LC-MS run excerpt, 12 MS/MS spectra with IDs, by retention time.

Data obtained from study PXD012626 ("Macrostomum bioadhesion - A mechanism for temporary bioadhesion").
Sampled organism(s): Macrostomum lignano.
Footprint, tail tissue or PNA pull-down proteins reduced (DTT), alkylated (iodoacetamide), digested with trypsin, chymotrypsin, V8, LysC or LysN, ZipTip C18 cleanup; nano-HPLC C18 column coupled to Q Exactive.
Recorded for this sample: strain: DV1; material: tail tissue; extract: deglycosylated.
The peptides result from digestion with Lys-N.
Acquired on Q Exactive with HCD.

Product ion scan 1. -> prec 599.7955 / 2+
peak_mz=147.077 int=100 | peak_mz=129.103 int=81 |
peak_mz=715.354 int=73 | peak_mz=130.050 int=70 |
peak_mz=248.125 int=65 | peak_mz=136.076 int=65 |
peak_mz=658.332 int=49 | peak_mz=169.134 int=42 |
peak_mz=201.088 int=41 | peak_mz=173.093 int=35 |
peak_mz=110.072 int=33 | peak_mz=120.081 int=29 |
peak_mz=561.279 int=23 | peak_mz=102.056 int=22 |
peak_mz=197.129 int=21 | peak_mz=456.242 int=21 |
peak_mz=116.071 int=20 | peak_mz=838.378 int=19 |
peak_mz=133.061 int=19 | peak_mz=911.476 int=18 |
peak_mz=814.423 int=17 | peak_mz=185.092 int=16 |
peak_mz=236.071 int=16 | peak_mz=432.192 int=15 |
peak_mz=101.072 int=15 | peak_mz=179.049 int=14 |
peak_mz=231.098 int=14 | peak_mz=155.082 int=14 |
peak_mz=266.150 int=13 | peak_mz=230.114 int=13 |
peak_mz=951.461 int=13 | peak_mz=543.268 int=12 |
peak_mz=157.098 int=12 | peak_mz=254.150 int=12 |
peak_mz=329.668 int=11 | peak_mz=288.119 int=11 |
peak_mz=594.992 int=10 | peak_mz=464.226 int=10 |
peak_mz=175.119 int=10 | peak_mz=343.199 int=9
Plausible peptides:
* KYVEC[+57.0215]SALTQ (confidence 0.90)
PTMs: carbamidomethylation on C5; Share of listed intensity explained: 38%; Stretches of unproven order: K1-A7
What each peak is: 101.072 immonium Q, 102.056 immonium E, 130.050 y1-NH3, 136.076 immonium Y, 147.077 y1, 230.114 y2-H2O, 231.098 y2-NH3, 248.125 y2, 343.199 y3-H2O, 432.192 int C[+57.0215]SAL, 838.378 b7, 951.461 b8

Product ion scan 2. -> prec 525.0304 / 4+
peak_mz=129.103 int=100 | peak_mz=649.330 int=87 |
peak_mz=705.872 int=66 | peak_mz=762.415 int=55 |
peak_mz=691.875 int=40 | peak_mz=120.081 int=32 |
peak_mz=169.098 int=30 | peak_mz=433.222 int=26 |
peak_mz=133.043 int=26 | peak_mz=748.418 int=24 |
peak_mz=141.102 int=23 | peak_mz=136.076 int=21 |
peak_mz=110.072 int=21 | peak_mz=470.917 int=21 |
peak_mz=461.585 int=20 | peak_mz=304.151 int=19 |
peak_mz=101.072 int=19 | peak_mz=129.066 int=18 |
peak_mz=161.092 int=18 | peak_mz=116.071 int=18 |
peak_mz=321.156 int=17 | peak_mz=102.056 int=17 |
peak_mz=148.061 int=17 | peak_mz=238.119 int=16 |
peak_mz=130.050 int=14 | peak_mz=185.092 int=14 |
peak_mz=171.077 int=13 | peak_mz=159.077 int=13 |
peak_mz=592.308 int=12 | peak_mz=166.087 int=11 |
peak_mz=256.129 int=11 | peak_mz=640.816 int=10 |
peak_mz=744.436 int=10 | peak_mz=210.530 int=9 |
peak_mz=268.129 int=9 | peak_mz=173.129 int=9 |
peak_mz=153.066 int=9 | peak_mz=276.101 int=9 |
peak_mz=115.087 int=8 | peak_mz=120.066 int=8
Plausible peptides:
* KAWRDGRGAGQNIIPASTGAA (confidence 0.90)
PTMs: none; Share of listed intensity explained: 37%; Stretches of unproven order: K1-Q11, P15-G19
What each peak is: 101.072 immonium Q, 161.092 y2, 238.119 int PAS-H2O, 256.129 int PAS, 433.222 b12^3, 470.917 b13^3, 592.308 b11^2, 640.816 b12-NH3^2, 649.330 b12^2, 705.872 b13^2, 762.415 b14^2

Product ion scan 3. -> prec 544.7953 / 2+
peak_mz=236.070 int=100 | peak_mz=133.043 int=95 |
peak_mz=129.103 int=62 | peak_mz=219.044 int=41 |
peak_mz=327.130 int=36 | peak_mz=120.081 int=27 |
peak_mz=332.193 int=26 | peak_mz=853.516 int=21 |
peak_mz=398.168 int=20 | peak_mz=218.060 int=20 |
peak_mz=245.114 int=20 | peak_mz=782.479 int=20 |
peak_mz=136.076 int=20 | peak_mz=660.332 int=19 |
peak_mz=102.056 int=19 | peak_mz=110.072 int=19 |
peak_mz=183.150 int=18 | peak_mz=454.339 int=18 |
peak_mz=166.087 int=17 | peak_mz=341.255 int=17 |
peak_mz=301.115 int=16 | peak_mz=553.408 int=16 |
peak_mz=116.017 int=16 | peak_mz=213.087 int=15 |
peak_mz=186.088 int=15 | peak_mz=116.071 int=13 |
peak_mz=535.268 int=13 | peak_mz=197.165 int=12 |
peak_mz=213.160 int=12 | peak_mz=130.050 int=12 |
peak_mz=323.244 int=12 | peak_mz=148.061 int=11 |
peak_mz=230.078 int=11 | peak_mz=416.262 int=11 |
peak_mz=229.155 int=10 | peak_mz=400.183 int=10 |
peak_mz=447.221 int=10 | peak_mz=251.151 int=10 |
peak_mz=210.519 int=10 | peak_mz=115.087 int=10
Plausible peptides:
* KLVIVGDGAC[+57.0215]G (confidence 0.99)
PTMs: carbamidomethylation on C10; Share of listed intensity explained: 39%; Stretches of unproven order: K1-V3, G6-G8, C10-G11
What each peak is: 133.043 immonium C(cam), 218.060 y2-H2O, 230.078 int GDG, 236.070 y2, 301.115 int GDGA, 323.244 b3-H2O, 341.255 b3, 454.339 b4, 553.408 b5, 782.479 b8, 853.516 b9

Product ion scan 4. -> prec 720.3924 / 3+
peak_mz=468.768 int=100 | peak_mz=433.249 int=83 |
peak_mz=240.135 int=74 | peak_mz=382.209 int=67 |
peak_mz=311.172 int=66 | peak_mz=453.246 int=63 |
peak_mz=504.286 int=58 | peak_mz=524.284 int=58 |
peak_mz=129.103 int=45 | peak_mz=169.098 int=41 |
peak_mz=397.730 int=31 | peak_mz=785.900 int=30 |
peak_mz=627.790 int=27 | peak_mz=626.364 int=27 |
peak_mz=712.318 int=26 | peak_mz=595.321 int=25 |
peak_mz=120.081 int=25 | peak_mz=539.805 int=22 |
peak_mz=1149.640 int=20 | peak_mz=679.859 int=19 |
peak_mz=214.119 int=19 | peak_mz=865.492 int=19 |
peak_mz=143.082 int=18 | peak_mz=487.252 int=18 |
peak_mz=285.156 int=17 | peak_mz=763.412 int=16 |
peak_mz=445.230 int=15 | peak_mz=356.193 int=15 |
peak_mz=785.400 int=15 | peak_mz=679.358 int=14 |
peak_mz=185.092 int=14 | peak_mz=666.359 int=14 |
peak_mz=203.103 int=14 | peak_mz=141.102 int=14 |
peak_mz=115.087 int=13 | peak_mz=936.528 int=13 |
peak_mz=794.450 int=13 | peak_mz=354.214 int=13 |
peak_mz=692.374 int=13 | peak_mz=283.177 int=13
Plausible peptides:
* KAAAAAAAPAAAAAAPAAAAAAPAAAAS (confidence 0.90)
PTMs: none; Share of listed intensity explained: 59%; Taxon: Macrostomum lignano; Stretches of unproven order: K1-A8, P9-A10, P16-A22, P23-S28
What each peak is: 214.119 int AAA, 240.135 int AAP, 285.156 int AAAA, 311.172 int AAAP, 382.209 int PAAAA, 397.730 b10^2, 433.249 b11^2, 453.246 int PAAAAA, 468.768 b12^2, 487.252 y6, 504.286 b13^2, 539.805 b14^2, 626.364 b8, 794.450 b10, 865.492 b11, 936.528 b12, 1149.640 b15

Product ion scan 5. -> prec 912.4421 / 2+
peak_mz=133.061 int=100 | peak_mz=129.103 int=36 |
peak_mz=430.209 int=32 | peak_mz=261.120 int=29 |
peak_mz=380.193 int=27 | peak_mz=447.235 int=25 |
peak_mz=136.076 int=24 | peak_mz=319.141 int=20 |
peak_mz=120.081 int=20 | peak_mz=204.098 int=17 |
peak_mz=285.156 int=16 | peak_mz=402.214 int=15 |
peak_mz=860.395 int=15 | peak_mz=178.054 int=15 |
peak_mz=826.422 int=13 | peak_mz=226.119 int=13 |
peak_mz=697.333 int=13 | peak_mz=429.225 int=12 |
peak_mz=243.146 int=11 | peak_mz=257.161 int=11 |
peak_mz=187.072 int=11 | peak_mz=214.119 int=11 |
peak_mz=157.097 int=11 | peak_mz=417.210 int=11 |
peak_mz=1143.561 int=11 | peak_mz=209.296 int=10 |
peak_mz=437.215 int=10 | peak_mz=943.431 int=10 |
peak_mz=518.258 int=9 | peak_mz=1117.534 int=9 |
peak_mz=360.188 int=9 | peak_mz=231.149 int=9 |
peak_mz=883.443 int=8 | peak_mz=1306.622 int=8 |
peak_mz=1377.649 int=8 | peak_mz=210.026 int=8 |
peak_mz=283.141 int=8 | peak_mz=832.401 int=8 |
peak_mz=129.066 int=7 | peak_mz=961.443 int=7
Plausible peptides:
* KNGFPGPQGPYYTGVGAN (confidence 0.99)
PTMs: none; Share of listed intensity explained: 80%; Stretches of unproven order: K1-N2, G3-F4, P5-Q8, P10-Y11
What each peak is: 120.081 immonium F, 129.066 int GA, 129.103 int GV-CO, 133.061 y1, 136.076 immonium Y, 157.097 int GV, 187.072 y2-NH3, 204.098 y2, 214.119 int GVG, 226.119 b2-NH3, 243.146 b2, 261.120 y3, 283.141 b3-NH3, 285.156 int GVGA, 319.141 int NGF, 360.188 y4, 380.193 int PGPQ, 417.210 y5, 429.225 b4-H2O, 430.209 b4-NH3, 437.215 int PGPQG, 447.235 b4, 518.258 y6, 826.422 b8, 883.443 b9, 1143.561 b11, 1306.622 b12, 1377.649 y14

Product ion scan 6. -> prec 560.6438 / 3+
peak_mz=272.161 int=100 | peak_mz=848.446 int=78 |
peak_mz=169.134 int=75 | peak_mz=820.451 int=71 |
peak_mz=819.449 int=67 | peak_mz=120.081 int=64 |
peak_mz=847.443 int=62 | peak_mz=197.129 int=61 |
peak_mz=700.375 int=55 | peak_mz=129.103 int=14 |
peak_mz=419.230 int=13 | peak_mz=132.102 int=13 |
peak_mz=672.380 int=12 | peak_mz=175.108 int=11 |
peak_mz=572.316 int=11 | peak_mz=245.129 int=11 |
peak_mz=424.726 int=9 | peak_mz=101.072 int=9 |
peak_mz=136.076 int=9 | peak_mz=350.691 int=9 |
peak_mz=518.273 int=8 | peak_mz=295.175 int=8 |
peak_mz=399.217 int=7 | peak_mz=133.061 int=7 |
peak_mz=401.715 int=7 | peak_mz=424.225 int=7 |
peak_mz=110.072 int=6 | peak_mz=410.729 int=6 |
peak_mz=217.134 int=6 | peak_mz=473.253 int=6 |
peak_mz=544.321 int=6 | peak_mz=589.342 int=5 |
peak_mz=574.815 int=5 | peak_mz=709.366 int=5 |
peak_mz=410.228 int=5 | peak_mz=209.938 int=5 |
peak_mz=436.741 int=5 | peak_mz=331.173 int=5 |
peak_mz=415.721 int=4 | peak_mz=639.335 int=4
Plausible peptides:
* KALADHHVYLEGTLL (confidence 0.90)
PTMs: none; Share of listed intensity explained: 6%; Stretches of unproven order: K1-V8, G12-L14
What each peak is: 110.072 immonium H, 132.102 y1, 136.076 immonium Y, 436.741 b8^2, 518.273 b9^2, 574.815 b10^2, 639.335 b11^2, 709.366 b13-H2O^2

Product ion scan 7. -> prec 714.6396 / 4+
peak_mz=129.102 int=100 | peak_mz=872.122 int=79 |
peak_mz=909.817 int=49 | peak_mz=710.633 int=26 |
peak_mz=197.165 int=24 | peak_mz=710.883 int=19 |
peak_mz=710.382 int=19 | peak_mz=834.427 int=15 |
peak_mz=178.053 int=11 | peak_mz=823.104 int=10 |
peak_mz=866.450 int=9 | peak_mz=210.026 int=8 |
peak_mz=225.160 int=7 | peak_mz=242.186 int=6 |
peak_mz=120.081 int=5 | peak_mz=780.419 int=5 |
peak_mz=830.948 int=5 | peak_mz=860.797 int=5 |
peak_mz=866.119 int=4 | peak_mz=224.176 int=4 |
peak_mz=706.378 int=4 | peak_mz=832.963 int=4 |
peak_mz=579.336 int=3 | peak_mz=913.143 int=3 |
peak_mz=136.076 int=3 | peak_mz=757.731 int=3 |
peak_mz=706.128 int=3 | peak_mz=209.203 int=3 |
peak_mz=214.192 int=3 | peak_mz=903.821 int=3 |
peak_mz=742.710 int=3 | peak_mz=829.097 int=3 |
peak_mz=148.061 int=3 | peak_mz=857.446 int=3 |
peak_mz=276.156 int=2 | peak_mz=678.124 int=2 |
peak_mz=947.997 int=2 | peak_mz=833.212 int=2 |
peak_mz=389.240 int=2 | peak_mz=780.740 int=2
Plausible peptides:
* KILTERGYSFTTTAEREIVRDIKE (confidence 0.90)
PTMs: none; Share of listed intensity explained: 59%; Stretches of unproven order: T4-E5, R6-Y8, S9-F10, T12-E15, R16-D21
What each peak is: 120.081 immonium F, 136.076 immonium Y, 148.061 y1, 214.192 a2, 224.176 b2-H2O, 225.160 b2-NH3, 242.186 b2, 276.156 y2, 389.240 y3, 579.336 y9^2, 710.382 p-NH3^4, 710.633 p-NH3^4+i, 710.883 p-NH3^4+2i, 757.731 y19^3, 780.419 y13^2, 823.104 b21^3, 830.948 y14^2, 834.427 y21^3, 860.797 b22^3, 872.122 y22^3, 909.817 y23^3, 947.997 y16^2

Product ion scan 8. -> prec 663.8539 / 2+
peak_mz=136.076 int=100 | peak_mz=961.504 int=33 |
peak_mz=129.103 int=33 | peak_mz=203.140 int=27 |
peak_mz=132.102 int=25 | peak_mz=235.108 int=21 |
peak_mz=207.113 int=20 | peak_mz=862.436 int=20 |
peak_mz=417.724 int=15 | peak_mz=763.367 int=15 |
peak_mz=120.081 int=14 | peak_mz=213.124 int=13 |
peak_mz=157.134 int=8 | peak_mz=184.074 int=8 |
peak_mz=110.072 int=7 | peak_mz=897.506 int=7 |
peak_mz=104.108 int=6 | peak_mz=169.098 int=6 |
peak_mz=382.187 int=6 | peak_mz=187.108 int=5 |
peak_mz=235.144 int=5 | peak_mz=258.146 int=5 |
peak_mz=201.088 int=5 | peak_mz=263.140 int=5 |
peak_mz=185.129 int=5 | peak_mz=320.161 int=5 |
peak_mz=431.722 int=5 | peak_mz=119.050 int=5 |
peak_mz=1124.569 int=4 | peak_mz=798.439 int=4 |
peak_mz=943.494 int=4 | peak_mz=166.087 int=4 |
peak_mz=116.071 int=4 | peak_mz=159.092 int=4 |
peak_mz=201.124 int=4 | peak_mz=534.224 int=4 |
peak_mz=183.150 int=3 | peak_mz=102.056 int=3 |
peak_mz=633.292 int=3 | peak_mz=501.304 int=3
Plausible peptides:
* KTVTAM[+15.9949]DVVYAL (confidence 0.99)
PTMs: oxidation on M6; Share of listed intensity explained: 69%; Stretches of unproven order: K1-A5, M6-D7
What each peak is: 132.102 y1, 136.076 immonium Y, 185.129 y2-H2O, 201.124 int TV, 203.140 y2, 207.113 int YA-CO, 213.124 b2-NH3, 235.108 int YA, 235.144 int VY-CO, 263.140 int VY, 382.187 b7^2, 431.722 b8^2, 501.304 b5, 763.367 b7, 798.439 b8-CH4SO, 862.436 b8, 897.506 b9-CH4SO, 943.494 b9-H2O, 961.504 b9, 1124.569 b10

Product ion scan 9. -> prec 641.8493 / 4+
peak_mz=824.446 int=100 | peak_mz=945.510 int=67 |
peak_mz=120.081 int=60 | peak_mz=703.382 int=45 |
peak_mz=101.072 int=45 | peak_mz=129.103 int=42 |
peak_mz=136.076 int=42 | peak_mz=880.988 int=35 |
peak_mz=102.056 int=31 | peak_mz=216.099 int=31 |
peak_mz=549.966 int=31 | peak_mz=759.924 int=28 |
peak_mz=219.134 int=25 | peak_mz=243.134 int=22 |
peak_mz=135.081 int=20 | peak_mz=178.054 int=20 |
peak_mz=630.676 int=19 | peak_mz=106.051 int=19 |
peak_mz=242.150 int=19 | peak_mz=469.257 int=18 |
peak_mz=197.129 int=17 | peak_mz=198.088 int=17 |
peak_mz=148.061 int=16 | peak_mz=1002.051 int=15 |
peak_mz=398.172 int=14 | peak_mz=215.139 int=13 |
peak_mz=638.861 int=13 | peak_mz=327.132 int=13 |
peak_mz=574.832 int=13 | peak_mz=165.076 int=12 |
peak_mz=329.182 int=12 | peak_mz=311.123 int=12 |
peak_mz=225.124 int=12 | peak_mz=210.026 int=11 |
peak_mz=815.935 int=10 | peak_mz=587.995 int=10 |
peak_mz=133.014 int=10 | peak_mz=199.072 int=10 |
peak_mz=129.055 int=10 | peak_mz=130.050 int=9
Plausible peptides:
* KEVTQLRHGVQELEIELQSQLS (confidence 0.90)
PTMs: none; Share of listed intensity explained: 66%; Taxon: Homo sapiens; Stretches of unproven order: K1-V10, Q18-Q20
What each peak is: 101.072 immonium Q, 102.056 immonium E, 106.051 y1, 198.088 int QS-H2O, 215.139 int EL-CO, 216.099 int QS, 219.134 y2, 225.124 int EL-H2O, 242.150 int QL, 243.134 int EL, 329.182 y3-H2O, 469.257 b12^3, 549.966 b14^3, 574.832 b10^2, 630.676 b16^3, 638.861 b11^2, 703.382 b12^2, 759.924 b13^2, 815.935 b14-NH3^2, 824.446 b14^2, 880.988 b15^2, 945.510 b16^2, 1002.051 b17^2

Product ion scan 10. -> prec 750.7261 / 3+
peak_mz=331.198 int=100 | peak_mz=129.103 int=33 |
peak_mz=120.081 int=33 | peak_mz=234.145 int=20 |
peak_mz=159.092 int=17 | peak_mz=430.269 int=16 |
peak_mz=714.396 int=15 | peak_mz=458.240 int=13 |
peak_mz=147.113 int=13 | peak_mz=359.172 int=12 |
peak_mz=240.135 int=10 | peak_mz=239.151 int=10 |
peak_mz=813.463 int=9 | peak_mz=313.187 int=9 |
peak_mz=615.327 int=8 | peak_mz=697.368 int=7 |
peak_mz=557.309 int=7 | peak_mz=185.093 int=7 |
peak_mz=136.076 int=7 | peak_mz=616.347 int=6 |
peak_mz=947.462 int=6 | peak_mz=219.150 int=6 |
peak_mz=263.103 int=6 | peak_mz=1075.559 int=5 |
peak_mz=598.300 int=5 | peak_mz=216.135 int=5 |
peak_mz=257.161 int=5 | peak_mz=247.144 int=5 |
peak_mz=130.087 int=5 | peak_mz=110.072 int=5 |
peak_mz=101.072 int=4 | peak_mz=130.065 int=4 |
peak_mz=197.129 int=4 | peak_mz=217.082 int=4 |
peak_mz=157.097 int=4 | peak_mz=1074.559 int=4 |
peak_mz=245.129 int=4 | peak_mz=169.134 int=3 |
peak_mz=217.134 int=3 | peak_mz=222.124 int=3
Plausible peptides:
* KQPFNVVFDTGSSNLWVPSK (confidence 0.99)
PTMs: none; Share of listed intensity explained: 94%; Stretches of unproven order: K1-Q2, P3-N5, F8-D9, G11-L15
What each peak is: 101.072 immonium Q, 120.081 immonium F, 129.103 y1-H2O, 130.087 y1-NH3, 147.113 y1, 157.097 y3-H2O^2, 159.092 immonium W, 169.134 int VP-CO, 185.093 int PS, 197.129 int VP, 216.135 y2-H2O, 217.082 int DT, 217.134 int PF-CO, 219.150 int VF-CO, 234.145 y2, 239.151 b2-H2O, 240.135 b2-NH3, 245.129 int PF, 247.144 int VF, 257.161 b2, 263.103 int FD, 313.187 y3-H2O, 331.198 y3, 359.172 int PFN, 430.269 y4, 458.240 int PFNV, 557.309 int PFNVV, 598.300 b5-NH3, 615.327 b5, 616.347 y5, 697.368 b6-NH3, 714.396 b6, 813.463 b7, 1074.559 y10, 1075.559 b9

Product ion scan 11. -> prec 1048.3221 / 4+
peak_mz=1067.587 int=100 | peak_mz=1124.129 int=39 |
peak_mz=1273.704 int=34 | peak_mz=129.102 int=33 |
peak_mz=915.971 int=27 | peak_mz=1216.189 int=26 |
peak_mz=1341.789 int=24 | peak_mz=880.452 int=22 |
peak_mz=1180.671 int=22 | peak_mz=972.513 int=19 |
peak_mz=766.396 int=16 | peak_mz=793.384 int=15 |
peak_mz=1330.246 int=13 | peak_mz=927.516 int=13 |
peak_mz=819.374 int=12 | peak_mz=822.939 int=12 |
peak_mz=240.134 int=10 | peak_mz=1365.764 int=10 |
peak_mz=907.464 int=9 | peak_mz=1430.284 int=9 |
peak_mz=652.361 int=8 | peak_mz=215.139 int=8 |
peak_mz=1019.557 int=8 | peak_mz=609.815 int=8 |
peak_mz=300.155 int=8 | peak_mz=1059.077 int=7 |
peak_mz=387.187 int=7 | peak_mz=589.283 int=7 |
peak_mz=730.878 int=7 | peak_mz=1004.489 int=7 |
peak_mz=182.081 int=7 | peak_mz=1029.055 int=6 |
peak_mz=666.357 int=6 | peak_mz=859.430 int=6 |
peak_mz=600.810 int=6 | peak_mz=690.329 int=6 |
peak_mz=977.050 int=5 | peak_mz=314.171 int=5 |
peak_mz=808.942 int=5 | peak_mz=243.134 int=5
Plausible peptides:
* KEETTTEGKTLIEALDAIIPPERPTDKPLRLPLQDVY (confidence 0.90)
PTMs: none; Share of listed intensity explained: 84%; Stretches of unproven order: K1-E3, G8-K9, T10-L11, P20-D26, K27-V36
What each peak is: 182.081 y1, 215.139 int TL, 240.134 b2-H2O, 243.134 int IE, 300.155 int ALD, 314.171 int IEA, 387.187 b3, 589.283 b5, 600.810 b11-H2O^2, 609.815 b11^2, 666.357 b12^2, 690.329 b6, 730.878 b13^2, 766.396 b14^2, 819.374 b7, 822.939 b15^2, 880.452 b16^2, 907.464 b17-NH3^2, 915.971 b17^2, 972.513 b18^2, 1004.489 b9, 1029.055 b19^2, 1059.077 y18-NH3^2, 1067.587 y18^2, 1124.129 y19^2, 1180.671 y20^2, 1216.189 y21^2, 1273.704 y22^2, 1330.246 y23^2, 1341.789 y11, 1365.764 y24^2, 1430.284 y25^2

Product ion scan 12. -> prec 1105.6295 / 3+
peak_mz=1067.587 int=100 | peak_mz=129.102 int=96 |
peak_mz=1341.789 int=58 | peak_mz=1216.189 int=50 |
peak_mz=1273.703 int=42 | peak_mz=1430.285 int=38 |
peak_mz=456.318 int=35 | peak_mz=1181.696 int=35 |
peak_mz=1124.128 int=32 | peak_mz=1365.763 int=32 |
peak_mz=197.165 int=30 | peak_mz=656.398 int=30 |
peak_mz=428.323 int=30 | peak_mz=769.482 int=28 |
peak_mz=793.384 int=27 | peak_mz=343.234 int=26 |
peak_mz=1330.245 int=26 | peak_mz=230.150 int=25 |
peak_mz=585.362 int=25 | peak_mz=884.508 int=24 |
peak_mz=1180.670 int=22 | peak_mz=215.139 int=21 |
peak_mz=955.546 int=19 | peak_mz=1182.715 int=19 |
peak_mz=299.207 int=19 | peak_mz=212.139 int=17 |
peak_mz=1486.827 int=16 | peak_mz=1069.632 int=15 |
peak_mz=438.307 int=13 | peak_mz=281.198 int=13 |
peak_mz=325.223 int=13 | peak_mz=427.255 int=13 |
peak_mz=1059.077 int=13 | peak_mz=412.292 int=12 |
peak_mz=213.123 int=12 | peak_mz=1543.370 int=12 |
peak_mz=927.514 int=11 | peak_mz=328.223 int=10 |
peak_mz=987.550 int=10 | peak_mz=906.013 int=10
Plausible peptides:
* KTLIEALDAIIPPERPTDKPLRLPLQDVY (confidence 0.90)
PTMs: none; Share of listed intensity explained: 74%; Stretches of unproven order: K1-T2, P12-E14, R15-D18, K19-Y29
What each peak is: 212.139 b2-H2O, 213.123 b2-NH3, 215.139 int TL, 230.150 b2, 325.223 b3-H2O, 328.223 int TLI, 343.234 b3, 427.255 int LIEA, 428.323 a4, 438.307 b4-H2O, 456.318 b4, 585.362 b5, 656.398 b6, 769.482 b7, 884.508 b8, 906.013 y15^2, 955.546 b9, 987.550 b18^2, 1059.077 y18-NH3^2, 1067.587 y18^2, 1124.128 y19^2, 1180.670 y20^2, 1216.189 y21^2, 1273.703 y22^2, 1330.245 y23^2, 1341.789 y11, 1365.763 y24^2, 1430.285 y25^2, 1486.827 y26^2, 1543.370 y27^2